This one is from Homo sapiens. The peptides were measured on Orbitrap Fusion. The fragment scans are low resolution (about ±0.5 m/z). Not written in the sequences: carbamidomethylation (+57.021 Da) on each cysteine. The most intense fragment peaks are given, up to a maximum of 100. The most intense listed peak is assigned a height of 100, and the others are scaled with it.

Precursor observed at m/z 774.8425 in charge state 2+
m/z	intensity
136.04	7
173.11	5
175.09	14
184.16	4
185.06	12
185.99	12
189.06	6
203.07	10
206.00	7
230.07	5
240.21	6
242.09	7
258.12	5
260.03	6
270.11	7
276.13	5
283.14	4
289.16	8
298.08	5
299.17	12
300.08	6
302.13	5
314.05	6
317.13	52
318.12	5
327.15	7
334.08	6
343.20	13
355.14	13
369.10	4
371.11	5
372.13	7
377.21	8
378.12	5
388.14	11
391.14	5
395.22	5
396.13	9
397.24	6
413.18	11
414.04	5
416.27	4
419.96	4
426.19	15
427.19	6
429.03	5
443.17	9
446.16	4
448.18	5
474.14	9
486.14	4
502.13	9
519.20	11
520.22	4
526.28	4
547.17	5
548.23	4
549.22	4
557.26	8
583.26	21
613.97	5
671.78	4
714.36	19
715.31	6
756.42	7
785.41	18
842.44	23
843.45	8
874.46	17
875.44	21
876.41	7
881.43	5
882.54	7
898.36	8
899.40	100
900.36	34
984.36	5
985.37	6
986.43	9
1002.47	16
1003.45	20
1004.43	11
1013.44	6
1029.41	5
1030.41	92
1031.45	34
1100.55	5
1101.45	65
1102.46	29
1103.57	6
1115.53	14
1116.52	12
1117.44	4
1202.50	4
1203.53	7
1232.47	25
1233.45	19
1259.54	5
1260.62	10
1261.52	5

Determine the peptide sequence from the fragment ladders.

Converting the precursor at m/z 774.8425 (2+) to neutral mass gives 1547.670 Da.

y ladder, starting at 19.018 for water plus a proton, read from the C-terminus:
y? 185.06: +166.04 = a gap of unknown composition
y? 299.17: +114.11 = N
y? 413.18: +114.01 = N
y? 526.28: +113.10 = L/I
y? 583.26: +56.98 = G
y? 714.36: +131.10 = M
y? 785.41: +71.05 = A
y? 842.44: +57.03 = G
y? 899.40: +56.96 = G
y? 1030.41: +131.01 = M
y? 1101.45: +71.04 = A
From the end of the y ladder to the whole peptide (MH+): 447.23 = a gap of unknown composition

b series, reading in from the N-terminus, initial value a proton (1.007):
b2 189.06: +188.05 = maybe G + M, or S + T; order not shown
b3 317.13: +128.07 = K/Q
b4 448.18: +131.05 = M
b5 519.20: +71.02 = A

These steps get as far as [gap 188.05](K/Q)MAMGGAMGLNN[gap 166.04], leaving the gaps open. L is written for L/I.

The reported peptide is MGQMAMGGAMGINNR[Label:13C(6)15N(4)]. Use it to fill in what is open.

MG accounts for the 188.05 gap (calc. 188.062).
R[Label:13C(6)15N(4)] accounts for the 166.04 gap (calc. 166.109).
Calculated mass 1547.670 Da; observed 1547.670 Da.

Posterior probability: 99%
Ion assignments:
185.06  y1
189.06  b2
289.16  a3
299.17  y2
317.13  b3
395.22  y3-H2O
396.13  y3-NH3
413.18  y3
448.18  b4
502.13  b5-NH3
519.20  b5
520.22  b5+i
526.28  y4
583.26  y5
714.36  y6
715.31  y6+i
785.41  y7
842.44  y8
843.45  y8+i
881.43  y9-H2O
899.40  y9
900.36  y9+i
1013.44  y10-NH3
1030.41  y10
1031.45  y10+i
1101.45  y11
1102.46  y11+i
1232.47  y12 or b13-H2O